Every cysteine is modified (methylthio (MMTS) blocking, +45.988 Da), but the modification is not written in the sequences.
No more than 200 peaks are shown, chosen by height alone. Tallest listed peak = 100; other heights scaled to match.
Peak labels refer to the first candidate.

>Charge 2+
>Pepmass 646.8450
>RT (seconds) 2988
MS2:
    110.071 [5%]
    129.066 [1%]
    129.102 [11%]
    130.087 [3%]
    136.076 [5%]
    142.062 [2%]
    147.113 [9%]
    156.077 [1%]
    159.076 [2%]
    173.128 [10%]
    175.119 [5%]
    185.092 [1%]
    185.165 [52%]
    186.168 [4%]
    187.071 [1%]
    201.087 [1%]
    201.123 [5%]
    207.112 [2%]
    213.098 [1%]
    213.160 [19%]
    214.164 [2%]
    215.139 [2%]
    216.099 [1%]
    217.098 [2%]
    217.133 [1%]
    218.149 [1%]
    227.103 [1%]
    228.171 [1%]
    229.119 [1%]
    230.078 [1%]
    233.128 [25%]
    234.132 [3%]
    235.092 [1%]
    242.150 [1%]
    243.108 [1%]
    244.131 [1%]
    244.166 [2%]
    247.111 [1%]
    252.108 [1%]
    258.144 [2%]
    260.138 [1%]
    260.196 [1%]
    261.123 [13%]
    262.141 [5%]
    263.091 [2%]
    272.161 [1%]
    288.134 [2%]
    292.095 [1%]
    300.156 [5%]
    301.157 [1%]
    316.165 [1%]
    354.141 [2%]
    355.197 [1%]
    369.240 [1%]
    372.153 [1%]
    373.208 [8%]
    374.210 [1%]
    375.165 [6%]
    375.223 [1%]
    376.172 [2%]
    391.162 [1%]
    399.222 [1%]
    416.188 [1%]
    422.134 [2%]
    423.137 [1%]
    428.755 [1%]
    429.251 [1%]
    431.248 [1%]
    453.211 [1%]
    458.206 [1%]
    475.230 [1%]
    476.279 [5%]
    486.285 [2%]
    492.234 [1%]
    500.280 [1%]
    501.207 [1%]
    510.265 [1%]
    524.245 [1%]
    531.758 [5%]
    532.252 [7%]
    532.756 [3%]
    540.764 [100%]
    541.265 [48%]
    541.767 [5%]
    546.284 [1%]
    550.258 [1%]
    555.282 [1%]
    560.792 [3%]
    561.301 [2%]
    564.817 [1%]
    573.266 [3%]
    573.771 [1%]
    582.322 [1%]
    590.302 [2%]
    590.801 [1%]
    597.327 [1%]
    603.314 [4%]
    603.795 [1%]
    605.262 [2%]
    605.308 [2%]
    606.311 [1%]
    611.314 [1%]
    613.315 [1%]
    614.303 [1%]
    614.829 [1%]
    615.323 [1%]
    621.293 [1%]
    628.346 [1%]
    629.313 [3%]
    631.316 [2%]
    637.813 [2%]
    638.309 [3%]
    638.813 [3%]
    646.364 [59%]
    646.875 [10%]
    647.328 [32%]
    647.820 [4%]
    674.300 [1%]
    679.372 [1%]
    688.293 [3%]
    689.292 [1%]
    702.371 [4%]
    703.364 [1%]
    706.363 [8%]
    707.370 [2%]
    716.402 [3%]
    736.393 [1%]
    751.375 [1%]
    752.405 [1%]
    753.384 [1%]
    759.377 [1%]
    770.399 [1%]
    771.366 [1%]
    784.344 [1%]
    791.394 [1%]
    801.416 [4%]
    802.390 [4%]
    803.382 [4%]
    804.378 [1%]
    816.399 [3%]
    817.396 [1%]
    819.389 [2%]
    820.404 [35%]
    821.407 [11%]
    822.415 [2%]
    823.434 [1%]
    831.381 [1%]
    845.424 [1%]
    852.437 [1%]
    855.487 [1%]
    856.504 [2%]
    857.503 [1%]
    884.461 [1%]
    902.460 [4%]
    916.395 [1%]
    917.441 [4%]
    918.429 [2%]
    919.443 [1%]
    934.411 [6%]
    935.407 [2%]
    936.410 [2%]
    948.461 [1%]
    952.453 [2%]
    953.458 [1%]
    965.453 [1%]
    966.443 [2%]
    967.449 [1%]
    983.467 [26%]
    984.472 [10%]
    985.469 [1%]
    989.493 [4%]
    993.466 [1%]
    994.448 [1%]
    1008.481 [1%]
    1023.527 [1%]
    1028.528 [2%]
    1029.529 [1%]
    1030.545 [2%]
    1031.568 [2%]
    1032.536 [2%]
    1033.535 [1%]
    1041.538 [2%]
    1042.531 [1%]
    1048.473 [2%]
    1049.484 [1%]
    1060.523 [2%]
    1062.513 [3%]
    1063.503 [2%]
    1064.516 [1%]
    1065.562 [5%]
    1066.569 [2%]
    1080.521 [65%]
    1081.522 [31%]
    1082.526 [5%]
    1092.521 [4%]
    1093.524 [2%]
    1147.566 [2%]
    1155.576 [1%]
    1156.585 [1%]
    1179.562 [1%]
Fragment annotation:
- y1 +K, 147.11
- y2 +D, 262.14
- y3 +L, 375.22
- y5 +ET, 605.31
- y6 +T, 706.36
- y7 +N, 820.40
- y8 +Y, 983.47
- y8^2+, 492.23
- y9 +P, 1080.52
- y9^2+, 540.76
- y10^2+ +V, 590.30
- b2 +IV, 213.16
- y1-H2O, 129.10
- y1-NH3, 130.09
- y2-H2O, 244.13
- y7-H2O, 802.39
- y7-NH3, 803.38
- y8-H2O, 965.45
- y8-NH3, 966.44
- y9-H2O, 1062.51
- y9-NH3, 1063.50
- y9-H2O^2+, 531.76
- y9-NH3^2+, 532.25
- a2, 185.17
- int(LD-CO), 201.12
- int(TL), 215.14
- int(NT), 216.10
- int(LD), 229.12
- int(PY-CO), 233.13
- int(PY), 261.12
- int(PYN), 375.17
- immonium Y, 136.08
- a2 13C, 186.17
- b2 13C, 214.16
- int(PY-CO) 13C, 234.13
- int(PYN) 13C, 376.17
- y9-NH3^2+ 13C, 532.76
- y9^2+ 13C, 541.27
- y9^2+ 13C2, 541.77
- y10^2+ 13C, 590.80
- y5 13C, 606.31
- y6 13C, 707.37
- y7-NH3 13C, 804.38
- y7 13C, 821.41
- y7 13C2, 822.42
- y8-NH3 13C, 967.45
- y8 13C, 984.47
- y8 13C2, 985.47
- y9 13C, 1081.52
- y9 13C2, 1082.53
Shortlist:
- IVPYNTETLDK (99%)
Modified residues: none
Theoretical neutral mass: 1291.6660 Da
Mass error: +7.3 ppm
Protein match: Phosphoinositide-3-kinase adaptor protein 1 (Pik3ap1, F1M784)
Protein's organism: Rattus norvegicus

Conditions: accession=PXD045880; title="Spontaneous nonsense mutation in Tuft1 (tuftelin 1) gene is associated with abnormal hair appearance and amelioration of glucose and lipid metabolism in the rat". The sample was sourced from Rattus norvegicus. Sample details: strain: BXH6 recombinant inbred; material: liver; genotype: Tuft1 nonsense mutant. Proteolysis was carried out with trypsin. Mass spectrometer Orbitrap Exploris 480, fragmentation HCD.